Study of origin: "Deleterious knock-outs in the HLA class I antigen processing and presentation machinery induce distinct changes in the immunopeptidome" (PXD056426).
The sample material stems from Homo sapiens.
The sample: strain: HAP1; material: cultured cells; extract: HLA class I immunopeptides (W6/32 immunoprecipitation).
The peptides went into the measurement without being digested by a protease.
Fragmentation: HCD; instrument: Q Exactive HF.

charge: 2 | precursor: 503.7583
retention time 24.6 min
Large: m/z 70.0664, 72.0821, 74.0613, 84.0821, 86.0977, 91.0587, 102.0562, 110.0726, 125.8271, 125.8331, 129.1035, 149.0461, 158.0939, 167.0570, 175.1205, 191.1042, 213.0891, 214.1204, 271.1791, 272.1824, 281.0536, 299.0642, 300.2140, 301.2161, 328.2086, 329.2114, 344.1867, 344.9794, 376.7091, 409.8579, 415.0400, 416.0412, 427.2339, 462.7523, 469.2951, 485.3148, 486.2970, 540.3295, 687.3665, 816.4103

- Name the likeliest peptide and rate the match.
  RLAQAM(ox)ETA, almost certain

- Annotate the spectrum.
  immonium T (74.0613), immonium L/I (86.0977), immonium E (102.0562), y2 (191.1042), b6(2+) (344.1867), b4 (469.2951), b5 (540.3295), b6 (687.3665), b7 (816.4103)